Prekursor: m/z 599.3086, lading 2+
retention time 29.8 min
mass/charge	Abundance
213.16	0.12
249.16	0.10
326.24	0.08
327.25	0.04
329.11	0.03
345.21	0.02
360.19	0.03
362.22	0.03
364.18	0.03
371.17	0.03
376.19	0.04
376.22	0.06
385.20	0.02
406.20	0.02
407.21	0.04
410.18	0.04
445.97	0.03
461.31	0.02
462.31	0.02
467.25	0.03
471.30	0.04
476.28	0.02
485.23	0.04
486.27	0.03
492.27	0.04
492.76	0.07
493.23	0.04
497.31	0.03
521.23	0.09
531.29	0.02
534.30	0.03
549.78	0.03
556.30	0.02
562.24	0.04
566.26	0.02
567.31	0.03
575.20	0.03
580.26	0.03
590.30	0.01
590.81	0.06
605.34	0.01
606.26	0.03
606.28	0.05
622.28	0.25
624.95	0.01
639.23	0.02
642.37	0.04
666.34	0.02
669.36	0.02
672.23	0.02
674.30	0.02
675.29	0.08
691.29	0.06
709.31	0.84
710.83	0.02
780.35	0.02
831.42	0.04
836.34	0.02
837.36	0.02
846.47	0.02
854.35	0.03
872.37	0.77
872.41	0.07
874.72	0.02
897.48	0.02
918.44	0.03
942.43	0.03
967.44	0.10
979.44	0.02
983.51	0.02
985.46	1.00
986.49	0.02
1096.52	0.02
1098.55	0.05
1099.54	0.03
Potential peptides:
  VILYSTDGSSR, secure
Modifications: none
Elemental formula: C51H84N14O19
Monoisotopic mass: 1196.6037 Da
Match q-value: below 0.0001
Protein match: DUF6298 domain-containing protein (Fjoh_4090, A5FCG5)
Protein positions: 937-947
Protein's organism: Flavobacterium johnsoniae
Precursor neutral mass: 1196.603 Da
Ion assignments:
- 406.20: y4
- 471.30: b4-H2O
- 493.23: y9++
- 521.23: y5
- 549.78: y10++
- 590.30: precursor-H2O++
- 622.28: y6
- 691.29: y7-H2O
- 709.31: y7
- 831.42: b8-H2O
- 854.35: y8-H2O
- 872.37: y8
- 967.44: y9-H2O
- 985.46: y9
- 1098.55: y10

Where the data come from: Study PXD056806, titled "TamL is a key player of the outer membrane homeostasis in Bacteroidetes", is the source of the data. Organism: Flavobacterium johnsoniae. Sample conditions: medium: CYE medium. Proteins were proteolysed with trypsin. Source instrument: timsTOF Pro.